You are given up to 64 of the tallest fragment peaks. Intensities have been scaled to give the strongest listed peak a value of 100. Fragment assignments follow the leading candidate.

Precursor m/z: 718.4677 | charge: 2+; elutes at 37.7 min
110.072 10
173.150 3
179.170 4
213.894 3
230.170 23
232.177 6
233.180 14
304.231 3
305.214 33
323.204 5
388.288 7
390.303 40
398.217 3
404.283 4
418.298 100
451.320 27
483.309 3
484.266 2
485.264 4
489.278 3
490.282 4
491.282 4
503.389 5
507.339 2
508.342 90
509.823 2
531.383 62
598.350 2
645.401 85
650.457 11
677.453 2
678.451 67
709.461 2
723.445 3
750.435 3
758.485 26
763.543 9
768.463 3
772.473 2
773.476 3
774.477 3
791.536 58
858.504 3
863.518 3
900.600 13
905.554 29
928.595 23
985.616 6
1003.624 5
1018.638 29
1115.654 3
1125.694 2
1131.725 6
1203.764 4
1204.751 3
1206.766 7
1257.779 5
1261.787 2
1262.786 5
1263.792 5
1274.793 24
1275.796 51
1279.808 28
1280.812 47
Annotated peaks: y1 +K[TMTpro] 451.320; y2 +G 508.342; y3 +H 645.401; y4 +L 758.485; y5 +F 905.554; y6 +I 1018.638; y6(2+) 509.823; b1 +[TMTpro]-I 418.298; b2 +I 531.383; b3 +F 678.451; b4 +L 791.536; b5 +H 928.595; b6 +G 985.616; a1 390.303; a2 503.389; a3 650.457; a4 763.543; a5 900.600; parent-18(2+) 709.461; internal FLH 398.217; imm H 110.072; whole tag 305.214
Peptide: [TMTpro]-IIFLHGK[TMTpro] (0.99)
Formula: C57[13C]14H116N12[15N]4O14
Calculated mass: 1434.9208 Da
Mass error: +0.0 ppm
Matched intensity: 70%
Bonds covered: 6 of 6
From protein: m7GpppX diphosphatase (DCPS, Q96C86)
Location: 61-67
Protein's organism: Homo sapiens
Observed mass: 1434.921 Da
Order not fixed by the main ion series: none

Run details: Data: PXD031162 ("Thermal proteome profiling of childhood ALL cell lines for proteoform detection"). Taxonomy: Homo sapiens. Sample details: material: cells; health: childhood B cell precursor acute lymphoblastic leukemia; extract: soluble protein after heat treatment; fraction: 56. Proteins were proteolysed with trypsin. Instrument: Q Exactive HF, HCD.